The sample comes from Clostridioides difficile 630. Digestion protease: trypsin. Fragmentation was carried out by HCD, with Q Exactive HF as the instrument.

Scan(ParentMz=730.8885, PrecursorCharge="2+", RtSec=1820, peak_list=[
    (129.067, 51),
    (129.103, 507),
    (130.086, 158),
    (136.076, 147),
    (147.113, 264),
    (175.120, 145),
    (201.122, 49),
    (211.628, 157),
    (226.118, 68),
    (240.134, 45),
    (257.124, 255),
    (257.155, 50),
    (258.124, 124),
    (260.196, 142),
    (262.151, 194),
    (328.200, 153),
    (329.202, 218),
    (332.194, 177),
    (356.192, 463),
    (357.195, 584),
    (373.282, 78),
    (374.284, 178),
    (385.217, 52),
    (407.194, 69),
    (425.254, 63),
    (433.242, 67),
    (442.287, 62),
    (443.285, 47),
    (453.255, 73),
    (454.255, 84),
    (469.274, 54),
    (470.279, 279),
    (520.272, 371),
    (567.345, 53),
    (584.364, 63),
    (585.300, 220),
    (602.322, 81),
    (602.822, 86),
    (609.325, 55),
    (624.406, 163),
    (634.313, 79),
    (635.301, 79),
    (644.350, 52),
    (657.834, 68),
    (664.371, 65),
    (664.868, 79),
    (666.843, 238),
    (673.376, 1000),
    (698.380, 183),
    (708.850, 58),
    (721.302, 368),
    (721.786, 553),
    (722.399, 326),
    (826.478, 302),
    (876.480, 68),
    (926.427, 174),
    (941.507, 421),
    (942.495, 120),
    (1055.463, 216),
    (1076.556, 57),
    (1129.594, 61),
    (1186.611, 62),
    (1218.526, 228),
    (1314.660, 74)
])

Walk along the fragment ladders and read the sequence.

The 2+ precursor at m/z 730.8885 corresponds to a neutral mass of 1459.762 Da.

Stepping through the y ions from the C-terminus, beginning from water plus a proton (19.018):
y1 147.113: +128.095 = K
y3 332.194: +185.081 = a gap consistent with A + N, or G + Q
y4 433.242: +101.048 = T
y5 520.272: +87.030 = S
y6 635.301: +115.029 = D
y8 876.480: +241.179 = a gap consistent with K + L/I
y10 1076.556: +200.076 = a gap consistent with A + E
MH+ - last y ion: 384.21 = a gap, left open

For the b series, read from the N-terminus and start from a proton (1.007):
b 385.217: +384.210 = a gap, left open
b 585.300: +200.083 = a gap consistent with A + E
b 698.380: +113.080 = L/I
b 826.478: +128.098 = K
b 941.507: +115.029 = D
b 1129.594: +188.087 = a gap consistent with S + T
b 1186.611: +57.017 = G
b 1314.660: +128.049 = Q
Delta (MH+ - H2O - last b): 128.10 = K

From these steps alone: [384.210 Da][200.083 Da]LKDSTGQK. I and L are not distinguished.

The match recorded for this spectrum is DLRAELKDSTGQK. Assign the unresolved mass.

384.210 Da is DLR, whose residues add up to 384.212.
200.083 Da is AE, whose residues add up to 200.080.
Peptide mass: 1459.763 Da (calculated).

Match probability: 0.99
Peaks accounted for: [(129.103, "y1-18"), (130.086, "y1-17"), (147.113, "y1"), (201.122, "a2"), (332.194, "y3"), (385.217, "b3"), (433.242, "y4"), (520.272, "y5"), (585.300, "b5"), (635.301, "y6"), (657.834, "b12^2+"), (664.371, "y12-18^2+"), (664.868, "y12-17^2+"), (673.376, "y12^2+"), (698.380, "b6"), (826.478, "b7"), (876.480, "y8"), (941.507, "b8"), (1076.556, "y10"), (1129.594, "b10"), (1186.611, "b11"), (1314.660, "b12")]